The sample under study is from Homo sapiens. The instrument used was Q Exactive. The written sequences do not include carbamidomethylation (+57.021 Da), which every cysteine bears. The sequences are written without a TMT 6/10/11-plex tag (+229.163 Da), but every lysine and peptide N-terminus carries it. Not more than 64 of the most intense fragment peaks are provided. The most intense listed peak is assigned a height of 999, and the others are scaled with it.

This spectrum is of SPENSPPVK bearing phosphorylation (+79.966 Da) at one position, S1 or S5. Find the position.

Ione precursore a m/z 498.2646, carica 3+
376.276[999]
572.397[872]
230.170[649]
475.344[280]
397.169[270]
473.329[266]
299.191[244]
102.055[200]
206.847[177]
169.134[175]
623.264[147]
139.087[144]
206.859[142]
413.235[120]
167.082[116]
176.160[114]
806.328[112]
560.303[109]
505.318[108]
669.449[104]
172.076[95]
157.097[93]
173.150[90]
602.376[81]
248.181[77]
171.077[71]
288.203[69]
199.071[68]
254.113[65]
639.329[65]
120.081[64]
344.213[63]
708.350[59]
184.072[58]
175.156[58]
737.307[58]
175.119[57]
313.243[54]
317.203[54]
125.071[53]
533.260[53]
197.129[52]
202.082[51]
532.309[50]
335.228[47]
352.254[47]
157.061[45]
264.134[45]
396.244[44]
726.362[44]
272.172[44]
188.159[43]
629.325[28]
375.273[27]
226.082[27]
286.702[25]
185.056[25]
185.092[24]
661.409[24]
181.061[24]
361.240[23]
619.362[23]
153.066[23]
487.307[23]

Site = S1; peptide = S(+79.97)PENSPPVK. b1 at 397.169, b3 at 623.264 and b4 at 737.307 can be matched with the modification on S1, but not with it on S5.

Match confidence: secure, 99%
Peak identities: y1 at 376.276 | y2 at 475.344 | y3 at 572.397 | y3^2 at 286.702 | y4 at 669.449 | y4^2 at 335.228 | b1 at 397.169 | b3 at 623.264 | b4 at 737.307 | b2-H3PO4 at 396.244 | b4-H3PO4 at 639.329 | b5-H3PO4 at 726.362 | b5-H2O at 806.328 | SP-CO internal at 157.097 | SP-H2O internal at 167.082 | PV-CO internal at 169.134 | NS-H2O internal at 184.072 | SP internal at 185.092 | PV internal at 197.129 | NS internal at 202.082 | imm E at 102.055 | cleaved tag at 230.170